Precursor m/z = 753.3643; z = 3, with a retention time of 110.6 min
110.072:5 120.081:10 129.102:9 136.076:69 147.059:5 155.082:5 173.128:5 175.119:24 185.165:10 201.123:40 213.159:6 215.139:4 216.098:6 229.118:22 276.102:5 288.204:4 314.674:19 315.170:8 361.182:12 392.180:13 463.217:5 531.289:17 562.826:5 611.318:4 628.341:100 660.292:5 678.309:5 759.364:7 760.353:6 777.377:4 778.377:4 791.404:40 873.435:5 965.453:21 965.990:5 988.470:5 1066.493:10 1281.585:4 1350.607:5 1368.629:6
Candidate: no reliable match
Observed mass: 2257.071 Da

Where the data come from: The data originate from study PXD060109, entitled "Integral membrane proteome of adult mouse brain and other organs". The specimen is from Mus musculus. The sample: genotype: wild type; material: bladder; extract: integral membrane fraction (carbonate-extracted); time: adult. Protease used: trypsin.